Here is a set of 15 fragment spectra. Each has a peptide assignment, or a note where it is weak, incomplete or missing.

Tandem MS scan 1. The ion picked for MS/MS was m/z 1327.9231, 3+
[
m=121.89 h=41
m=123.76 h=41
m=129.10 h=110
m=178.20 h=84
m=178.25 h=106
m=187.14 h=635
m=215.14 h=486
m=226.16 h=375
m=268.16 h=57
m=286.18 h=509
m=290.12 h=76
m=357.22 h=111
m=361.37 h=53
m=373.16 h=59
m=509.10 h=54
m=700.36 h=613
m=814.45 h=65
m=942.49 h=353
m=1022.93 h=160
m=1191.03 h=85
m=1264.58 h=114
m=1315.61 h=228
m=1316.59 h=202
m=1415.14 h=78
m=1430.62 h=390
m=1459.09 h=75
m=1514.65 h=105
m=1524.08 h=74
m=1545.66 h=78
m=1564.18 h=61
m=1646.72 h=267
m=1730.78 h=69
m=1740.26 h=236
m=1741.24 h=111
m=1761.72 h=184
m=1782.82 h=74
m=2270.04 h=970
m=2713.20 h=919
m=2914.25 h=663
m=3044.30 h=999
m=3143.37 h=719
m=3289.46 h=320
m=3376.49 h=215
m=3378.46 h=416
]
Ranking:
1. TLAAM(ox)TSFVESDGEGAEPKPSVSEDDEEDELPARDEL, 90%
PTMs: oxidation on M5; Monoisotopic mass: 3980.7481 Da; Matched intensity: 69%; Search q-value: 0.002; From protein: Protein disulfide-isomerase (LOC113501048, A0A7E5WAY7); Species: Trichoplusia ni; Measured neutral mass: 3980.747 Da
Annotated peaks:
y28: 3044.30
y20: 2270.04
y25: 2713.20
y29: 3143.37
a2: 187.14
y6: 700.36
b3: 286.18
b2: 215.14
y12: 1430.62
PK internal: 226.16
y8: 942.49
y11: 1315.61
y15: 1761.72
y18^2: 1022.93
b4: 357.22
y21-H2O^2: 1191.03
y13: 1545.66
AAM(ox) internal: 290.12
y32-H2O^2: 1730.78
b3-H2O: 268.16

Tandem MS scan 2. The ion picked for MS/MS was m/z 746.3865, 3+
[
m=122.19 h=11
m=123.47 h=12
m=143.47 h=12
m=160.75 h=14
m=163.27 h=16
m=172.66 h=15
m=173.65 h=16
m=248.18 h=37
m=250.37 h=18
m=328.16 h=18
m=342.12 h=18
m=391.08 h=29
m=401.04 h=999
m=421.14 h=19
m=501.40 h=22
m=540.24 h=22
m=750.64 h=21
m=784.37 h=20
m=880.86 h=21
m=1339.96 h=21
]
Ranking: not identified
Measured neutral mass: 2236.138 Da

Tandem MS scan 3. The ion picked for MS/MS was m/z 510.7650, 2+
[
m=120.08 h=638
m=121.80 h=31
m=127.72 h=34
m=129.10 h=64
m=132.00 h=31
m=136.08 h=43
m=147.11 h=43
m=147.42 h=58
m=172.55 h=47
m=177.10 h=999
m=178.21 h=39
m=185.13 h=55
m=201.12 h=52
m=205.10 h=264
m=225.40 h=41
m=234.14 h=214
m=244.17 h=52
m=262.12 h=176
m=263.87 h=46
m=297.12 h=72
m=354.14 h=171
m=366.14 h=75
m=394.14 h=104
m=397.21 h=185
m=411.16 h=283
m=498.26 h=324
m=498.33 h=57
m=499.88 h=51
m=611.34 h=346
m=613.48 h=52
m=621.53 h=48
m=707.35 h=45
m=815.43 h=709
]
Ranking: unidentified
Measured neutral mass: 1019.515 Da

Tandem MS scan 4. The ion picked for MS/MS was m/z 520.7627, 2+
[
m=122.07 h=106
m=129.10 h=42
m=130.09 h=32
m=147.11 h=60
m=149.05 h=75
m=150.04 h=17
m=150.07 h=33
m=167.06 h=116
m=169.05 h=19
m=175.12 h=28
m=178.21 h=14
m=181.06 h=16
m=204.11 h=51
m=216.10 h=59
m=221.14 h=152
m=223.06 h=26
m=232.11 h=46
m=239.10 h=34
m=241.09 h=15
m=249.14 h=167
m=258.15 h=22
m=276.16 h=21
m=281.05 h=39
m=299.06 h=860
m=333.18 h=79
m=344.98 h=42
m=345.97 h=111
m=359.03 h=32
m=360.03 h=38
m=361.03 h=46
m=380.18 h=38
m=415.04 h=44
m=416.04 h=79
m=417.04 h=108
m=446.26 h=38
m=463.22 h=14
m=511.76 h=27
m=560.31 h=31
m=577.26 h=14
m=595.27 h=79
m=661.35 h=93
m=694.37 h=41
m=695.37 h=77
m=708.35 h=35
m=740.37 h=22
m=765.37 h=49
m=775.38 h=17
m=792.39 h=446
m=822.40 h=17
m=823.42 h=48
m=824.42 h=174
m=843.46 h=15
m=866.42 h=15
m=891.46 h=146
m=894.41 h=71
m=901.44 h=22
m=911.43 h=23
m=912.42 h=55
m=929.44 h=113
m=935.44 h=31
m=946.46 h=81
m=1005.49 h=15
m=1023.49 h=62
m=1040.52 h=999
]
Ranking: no confident match
Measured neutral mass: 1039.511 Da

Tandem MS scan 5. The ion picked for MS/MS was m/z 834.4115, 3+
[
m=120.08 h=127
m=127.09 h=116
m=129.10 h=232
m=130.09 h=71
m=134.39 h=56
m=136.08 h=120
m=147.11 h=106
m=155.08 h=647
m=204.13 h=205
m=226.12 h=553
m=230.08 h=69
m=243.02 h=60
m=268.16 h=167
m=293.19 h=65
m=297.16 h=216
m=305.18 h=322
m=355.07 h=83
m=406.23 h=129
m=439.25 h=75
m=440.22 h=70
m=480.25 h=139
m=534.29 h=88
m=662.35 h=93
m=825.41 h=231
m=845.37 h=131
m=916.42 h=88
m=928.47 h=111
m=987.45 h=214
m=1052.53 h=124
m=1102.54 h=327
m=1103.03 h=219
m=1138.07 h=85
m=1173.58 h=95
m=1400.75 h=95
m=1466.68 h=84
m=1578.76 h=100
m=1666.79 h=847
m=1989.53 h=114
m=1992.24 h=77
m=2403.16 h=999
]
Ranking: no confident match
Measured neutral mass: 2500.213 Da

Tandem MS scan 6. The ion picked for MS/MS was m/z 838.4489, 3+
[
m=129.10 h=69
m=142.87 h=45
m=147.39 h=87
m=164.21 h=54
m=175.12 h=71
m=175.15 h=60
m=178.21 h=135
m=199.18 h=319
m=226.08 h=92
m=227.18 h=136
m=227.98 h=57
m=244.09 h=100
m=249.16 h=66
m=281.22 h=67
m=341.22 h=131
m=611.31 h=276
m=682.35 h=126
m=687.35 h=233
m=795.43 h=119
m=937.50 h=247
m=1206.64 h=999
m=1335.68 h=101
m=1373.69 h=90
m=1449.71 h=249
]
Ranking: no confident match
Measured neutral mass: 2512.325 Da

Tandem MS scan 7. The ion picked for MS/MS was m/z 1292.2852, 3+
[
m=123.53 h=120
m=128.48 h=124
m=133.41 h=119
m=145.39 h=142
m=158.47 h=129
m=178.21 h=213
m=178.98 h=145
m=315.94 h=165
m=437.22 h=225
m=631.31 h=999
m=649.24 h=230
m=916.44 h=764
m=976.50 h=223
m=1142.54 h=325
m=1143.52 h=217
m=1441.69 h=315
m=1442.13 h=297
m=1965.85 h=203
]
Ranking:
1. SNDPASVPLLPPGANPPYPSNPYASASAPEPSTPGSDQK, 60%
Measured neutral mass: 3873.834 Da
Annotated peaks:
y6: 631.31
y9: 916.44
y11: 1142.54
b10-H2O: 976.50

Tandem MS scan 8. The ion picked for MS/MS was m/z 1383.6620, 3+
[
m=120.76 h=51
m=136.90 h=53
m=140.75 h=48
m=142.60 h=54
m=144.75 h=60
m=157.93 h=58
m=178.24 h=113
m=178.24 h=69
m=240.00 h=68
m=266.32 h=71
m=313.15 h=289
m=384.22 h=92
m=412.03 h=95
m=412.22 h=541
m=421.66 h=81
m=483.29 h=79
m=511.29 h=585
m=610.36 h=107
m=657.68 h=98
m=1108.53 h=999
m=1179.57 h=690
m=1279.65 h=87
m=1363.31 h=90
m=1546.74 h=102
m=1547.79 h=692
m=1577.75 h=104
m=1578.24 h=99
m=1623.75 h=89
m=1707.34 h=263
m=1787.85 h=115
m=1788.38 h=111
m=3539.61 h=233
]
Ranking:
1. VPSQVVEEQTESDIIFTAETHNM(ox)PTAVAPFSGATTGTGGR, 60%
Measured neutral mass: 4147.964 Da
Annotated peaks:
y12: 1108.53
y17: 1547.79
y13: 1179.57
b5: 511.29
b4: 412.22
PSQ internal: 313.15
y34: 3539.61
b6: 610.36
a4: 384.22
a5: 483.29

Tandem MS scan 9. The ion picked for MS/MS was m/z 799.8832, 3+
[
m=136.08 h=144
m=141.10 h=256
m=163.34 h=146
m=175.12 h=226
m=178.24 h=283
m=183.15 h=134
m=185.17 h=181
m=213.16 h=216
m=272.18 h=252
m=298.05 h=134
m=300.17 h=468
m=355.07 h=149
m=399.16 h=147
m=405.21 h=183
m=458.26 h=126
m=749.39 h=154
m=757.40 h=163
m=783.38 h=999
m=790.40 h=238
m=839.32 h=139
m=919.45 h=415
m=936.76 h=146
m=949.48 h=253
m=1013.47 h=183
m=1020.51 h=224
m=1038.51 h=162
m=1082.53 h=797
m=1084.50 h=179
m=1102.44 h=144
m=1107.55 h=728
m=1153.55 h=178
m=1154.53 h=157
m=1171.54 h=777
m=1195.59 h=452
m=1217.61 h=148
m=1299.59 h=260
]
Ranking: no reliable match
Measured neutral mass: 2396.628 Da

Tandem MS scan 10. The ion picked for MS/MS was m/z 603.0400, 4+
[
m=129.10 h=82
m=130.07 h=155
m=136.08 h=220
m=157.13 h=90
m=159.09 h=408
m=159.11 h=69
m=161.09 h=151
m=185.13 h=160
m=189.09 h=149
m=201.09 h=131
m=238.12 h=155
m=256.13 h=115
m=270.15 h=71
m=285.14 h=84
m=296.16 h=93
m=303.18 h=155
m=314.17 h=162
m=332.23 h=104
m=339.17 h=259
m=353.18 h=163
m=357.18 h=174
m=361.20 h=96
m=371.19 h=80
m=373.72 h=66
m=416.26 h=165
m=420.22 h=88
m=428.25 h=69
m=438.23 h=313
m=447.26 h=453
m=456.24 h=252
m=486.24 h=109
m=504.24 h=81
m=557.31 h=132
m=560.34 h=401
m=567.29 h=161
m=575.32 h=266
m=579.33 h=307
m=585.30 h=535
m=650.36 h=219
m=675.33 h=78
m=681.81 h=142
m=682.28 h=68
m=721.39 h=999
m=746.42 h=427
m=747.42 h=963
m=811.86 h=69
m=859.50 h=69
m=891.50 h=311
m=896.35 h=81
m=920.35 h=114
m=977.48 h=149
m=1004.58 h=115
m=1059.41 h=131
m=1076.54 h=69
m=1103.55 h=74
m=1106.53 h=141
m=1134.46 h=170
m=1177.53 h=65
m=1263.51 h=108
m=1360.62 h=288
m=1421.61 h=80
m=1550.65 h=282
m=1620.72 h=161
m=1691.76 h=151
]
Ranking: unidentified
Measured neutral mass: 2408.131 Da

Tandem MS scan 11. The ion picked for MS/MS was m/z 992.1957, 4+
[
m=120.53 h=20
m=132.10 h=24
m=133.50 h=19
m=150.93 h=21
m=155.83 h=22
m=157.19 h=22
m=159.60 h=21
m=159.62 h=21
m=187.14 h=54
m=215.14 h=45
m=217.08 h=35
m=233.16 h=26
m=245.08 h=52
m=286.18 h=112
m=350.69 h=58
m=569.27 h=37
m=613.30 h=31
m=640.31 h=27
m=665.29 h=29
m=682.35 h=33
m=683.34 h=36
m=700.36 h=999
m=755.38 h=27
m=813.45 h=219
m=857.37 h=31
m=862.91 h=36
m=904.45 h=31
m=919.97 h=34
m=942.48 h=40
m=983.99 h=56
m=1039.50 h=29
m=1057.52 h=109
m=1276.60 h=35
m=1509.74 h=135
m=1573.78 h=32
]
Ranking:
1. TLAAMTSFVESDGEGAEPKPSVSEDDEEDELPARDEL, 60%
Measured neutral mass: 3964.754 Da
Annotated peaks:
y6: 700.36
y7: 813.45
b3: 286.18
y9: 1057.52
y6^2: 350.69
a2: 187.14
ED internal: 245.08
b2: 215.14
y8: 942.48
PARDE internal: 569.27
y6-NH3: 683.34
ES internal: 217.08
y6-H2O: 682.35
b9-H2O: 904.45
y9-H2O: 1039.50
y1: 132.10

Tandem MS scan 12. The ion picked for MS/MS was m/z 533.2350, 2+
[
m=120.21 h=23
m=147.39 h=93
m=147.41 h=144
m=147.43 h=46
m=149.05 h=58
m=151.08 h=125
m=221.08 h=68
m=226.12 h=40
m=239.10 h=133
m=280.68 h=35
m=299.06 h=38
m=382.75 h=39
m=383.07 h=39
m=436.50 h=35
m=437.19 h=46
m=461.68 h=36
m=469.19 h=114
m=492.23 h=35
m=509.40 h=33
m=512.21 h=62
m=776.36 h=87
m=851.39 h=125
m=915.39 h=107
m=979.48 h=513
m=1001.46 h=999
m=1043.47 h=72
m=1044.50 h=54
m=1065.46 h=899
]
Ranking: unassigned
Measured neutral mass: 1064.455 Da

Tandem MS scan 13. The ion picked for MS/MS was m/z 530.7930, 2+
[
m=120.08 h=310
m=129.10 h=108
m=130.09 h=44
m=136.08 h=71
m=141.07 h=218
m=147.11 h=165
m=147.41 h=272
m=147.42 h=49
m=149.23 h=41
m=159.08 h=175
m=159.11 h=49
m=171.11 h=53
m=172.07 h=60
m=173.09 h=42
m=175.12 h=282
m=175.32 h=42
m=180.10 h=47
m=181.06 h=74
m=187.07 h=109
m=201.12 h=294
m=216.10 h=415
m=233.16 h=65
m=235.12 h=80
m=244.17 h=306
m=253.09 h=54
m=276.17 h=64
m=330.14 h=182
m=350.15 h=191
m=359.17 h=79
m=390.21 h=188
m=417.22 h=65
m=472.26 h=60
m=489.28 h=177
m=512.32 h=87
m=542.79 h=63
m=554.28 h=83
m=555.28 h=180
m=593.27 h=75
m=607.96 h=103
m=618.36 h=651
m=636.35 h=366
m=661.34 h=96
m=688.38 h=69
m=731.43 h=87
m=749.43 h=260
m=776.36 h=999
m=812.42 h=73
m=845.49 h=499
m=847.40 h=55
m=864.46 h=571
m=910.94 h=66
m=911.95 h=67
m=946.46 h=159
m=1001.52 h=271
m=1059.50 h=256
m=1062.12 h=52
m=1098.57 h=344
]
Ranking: unknown
Measured neutral mass: 1059.571 Da

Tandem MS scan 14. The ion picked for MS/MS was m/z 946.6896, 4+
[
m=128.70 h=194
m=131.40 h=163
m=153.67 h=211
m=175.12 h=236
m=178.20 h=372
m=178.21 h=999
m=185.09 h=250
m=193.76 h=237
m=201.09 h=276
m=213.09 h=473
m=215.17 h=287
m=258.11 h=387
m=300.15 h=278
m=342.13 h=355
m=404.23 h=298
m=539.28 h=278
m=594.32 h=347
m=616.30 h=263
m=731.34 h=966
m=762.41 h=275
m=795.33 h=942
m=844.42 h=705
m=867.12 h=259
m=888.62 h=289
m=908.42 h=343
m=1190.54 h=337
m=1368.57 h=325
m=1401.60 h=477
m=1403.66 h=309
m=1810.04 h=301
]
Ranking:
1. LGEAPAPPTAVGAPSTSKEEEVAEPDESELDEM(ox)QTR, 60%
Measured neutral mass: 3782.729 Da
Annotated peaks:
y6: 795.33
y7-CH4SO: 844.42
GEA internal: 258.11
EPD internal: 342.13
y7: 908.42
y3: 404.23
b3: 300.15
b6: 539.28
y5-CH4SO: 616.30
y1: 175.12

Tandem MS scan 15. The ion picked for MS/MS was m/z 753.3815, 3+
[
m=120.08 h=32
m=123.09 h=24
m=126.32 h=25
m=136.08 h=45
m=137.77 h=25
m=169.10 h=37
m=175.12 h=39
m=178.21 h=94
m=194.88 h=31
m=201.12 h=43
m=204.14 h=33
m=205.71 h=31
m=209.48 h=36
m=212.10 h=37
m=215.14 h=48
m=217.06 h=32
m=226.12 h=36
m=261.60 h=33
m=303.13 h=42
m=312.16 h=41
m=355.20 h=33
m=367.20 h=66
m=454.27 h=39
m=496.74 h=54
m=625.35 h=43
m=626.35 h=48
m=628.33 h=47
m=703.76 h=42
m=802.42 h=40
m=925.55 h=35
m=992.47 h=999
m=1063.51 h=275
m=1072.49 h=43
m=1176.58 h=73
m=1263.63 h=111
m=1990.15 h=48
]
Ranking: no confident match
Measured neutral mass: 2257.123 Da

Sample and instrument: Species in the dataset: Spodoptera frugiperda and Trichoplusia ni. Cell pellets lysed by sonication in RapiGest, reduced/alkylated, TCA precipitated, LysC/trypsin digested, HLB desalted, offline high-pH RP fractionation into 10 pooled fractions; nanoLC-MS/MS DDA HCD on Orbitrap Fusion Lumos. Proteolysis was carried out with trypsin. Where isotope peaks gave a fragment's charge, it was converted to its singly charged m/z.